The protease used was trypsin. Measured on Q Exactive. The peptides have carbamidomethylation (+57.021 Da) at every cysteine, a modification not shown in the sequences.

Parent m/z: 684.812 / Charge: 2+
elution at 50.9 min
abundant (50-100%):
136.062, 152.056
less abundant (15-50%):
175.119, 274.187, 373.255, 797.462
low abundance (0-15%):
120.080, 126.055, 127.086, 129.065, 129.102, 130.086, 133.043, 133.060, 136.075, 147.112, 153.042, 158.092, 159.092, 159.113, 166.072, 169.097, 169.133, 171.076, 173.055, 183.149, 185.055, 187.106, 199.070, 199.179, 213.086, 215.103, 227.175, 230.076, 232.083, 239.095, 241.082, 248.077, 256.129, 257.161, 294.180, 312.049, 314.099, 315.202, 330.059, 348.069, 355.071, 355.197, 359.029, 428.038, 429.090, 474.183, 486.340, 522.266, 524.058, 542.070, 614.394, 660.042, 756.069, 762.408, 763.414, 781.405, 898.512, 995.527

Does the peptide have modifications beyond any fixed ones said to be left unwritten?
Yes. What should be reported: acetylation on the N-terminus and phosphorylation on S6.

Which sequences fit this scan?
(ac)-TDNTNS(ph)QLVVR
Match probability: 99%
Alternatives: none

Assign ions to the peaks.
158.092	y1-NH3
175.119	y1
241.082	b2-H2O
257.161	y2-NH3
274.187	y2
373.255	y3
474.183	b4
486.340	y4
614.394	y5
797.462	y7-H3PO4
898.512	y8-H3PO4